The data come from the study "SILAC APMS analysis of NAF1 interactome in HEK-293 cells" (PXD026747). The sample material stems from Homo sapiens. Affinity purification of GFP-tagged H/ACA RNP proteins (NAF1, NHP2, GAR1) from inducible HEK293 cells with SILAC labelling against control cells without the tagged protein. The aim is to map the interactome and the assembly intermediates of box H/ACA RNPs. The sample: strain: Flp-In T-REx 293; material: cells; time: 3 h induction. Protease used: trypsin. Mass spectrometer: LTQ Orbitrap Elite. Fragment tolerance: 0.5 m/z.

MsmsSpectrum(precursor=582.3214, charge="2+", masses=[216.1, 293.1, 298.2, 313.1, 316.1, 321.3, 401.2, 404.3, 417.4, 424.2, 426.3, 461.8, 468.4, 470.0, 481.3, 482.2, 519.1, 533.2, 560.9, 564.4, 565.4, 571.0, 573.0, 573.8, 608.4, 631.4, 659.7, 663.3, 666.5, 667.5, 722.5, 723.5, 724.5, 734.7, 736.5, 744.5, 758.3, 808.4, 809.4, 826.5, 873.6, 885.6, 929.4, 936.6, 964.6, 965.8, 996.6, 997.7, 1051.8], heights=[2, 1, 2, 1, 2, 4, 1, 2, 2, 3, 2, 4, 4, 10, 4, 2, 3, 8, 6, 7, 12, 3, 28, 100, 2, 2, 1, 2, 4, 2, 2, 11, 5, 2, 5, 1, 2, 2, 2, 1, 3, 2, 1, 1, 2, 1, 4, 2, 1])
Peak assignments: [(321.3, "y3"), (424.2, "b4-NH3"), (426.3, "y8²⁺"), (468.4, "y4"), (470.0, "y9²⁺"), (481.3, "b5-NH3"), (573.8, "precursor-H2O²⁺"), (666.5, "y6"), (667.5, "y6+i"), (723.5, "y7"), (724.5, "y7+i"), (996.6, "b10-NH3"), (997.7, "b10-NH3+i")]
Top candidate: QPSQGPTFGIK(+4) - 99%
Mods: a SILAC label on K11; Formula: C52H78[2H]4N14O16; Explained intensity: 56%; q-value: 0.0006; Organism: Homo sapiens; Stretches of unproven order: Q1-P2, P6-T7, G9-K11